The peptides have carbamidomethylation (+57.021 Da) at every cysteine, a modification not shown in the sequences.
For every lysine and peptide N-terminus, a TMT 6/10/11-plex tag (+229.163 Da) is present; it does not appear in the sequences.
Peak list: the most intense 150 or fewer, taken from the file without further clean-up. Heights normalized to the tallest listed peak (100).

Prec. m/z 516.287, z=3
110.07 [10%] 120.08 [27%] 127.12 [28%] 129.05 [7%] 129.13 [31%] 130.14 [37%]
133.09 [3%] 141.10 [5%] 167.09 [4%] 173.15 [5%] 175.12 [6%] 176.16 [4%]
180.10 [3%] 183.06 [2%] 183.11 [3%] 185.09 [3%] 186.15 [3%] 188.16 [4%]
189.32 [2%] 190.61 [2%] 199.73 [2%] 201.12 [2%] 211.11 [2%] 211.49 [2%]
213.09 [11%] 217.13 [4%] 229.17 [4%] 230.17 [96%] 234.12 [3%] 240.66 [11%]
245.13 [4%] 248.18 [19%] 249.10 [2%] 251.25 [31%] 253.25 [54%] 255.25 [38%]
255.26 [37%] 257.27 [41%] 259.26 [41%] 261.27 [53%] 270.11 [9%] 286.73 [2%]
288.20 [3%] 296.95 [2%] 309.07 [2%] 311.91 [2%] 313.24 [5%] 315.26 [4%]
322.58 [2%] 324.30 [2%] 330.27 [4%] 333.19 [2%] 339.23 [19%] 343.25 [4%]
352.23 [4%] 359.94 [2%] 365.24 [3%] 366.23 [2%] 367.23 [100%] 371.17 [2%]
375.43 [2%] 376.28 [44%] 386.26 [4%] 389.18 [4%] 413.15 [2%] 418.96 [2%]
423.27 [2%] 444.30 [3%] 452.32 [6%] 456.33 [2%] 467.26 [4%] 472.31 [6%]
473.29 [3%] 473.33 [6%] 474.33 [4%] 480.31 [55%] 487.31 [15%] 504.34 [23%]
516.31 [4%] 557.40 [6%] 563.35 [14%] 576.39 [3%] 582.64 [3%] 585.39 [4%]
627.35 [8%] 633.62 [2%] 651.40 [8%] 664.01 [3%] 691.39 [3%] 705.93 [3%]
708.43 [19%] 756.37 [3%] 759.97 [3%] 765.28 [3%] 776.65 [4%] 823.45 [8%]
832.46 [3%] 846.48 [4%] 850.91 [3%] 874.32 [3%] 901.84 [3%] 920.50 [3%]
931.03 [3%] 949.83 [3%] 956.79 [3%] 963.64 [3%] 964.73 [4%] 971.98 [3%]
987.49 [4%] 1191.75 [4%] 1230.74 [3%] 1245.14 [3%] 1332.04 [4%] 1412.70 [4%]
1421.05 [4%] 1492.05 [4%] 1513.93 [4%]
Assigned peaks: 376.28 y1 +K; 504.34 y2 +Q; 651.40 y3 +F; 708.43 y4 +G; 823.45 y5 +D; 920.50 y6 +P; 367.23 b1 +H; 480.31 b2 +L; 240.66 b2²⁺; 627.35 b3 +M[+15.9949]; 487.31 y2-NH3; 691.39 y4-NH3; 563.35 b3-CH4SO; 832.46 b6-CH4SO; 339.23 a1; 452.32 a2; 270.11 int PDG; 110.07 immonium H; 120.08 immonium F; 230.17 intact tag; 127.12 reporter; 129.13 reporter; 130.14 reporter
Top candidate: HLM[+15.9949]PDGFQK
Estimated confidence: almost certain, 99%
PTMs: oxidation on M3
Elemental formula: C64[13C]8H113N15[15N]2O18S
Calculated mass: 1545.8379 Da
Share of listed intensity explained: 49%
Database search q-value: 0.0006
Source protein: 60S ribosomal protein L32 (MGAL_10B075356, A0A8B6HBC0)
Position in protein: 67-75
Measured neutral mass: 1545.839 Da

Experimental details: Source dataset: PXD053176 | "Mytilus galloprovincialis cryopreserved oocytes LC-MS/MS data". Origin (species): Mytilus galloprovincialis. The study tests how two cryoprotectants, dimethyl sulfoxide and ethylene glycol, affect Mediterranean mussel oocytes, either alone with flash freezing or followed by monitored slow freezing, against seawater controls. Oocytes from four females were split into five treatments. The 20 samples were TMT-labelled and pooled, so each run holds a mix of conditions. The sample: material: oocytes; multiplexed conditions: seawater control, DMSO 1.5 M, ethylene glycol 1.5 M, each cryoprotectant with flash freezing or monitored slow freezing; fraction: 6. Digestion: trypsin. Mass spectrometer: LTQ Orbitrap Elite.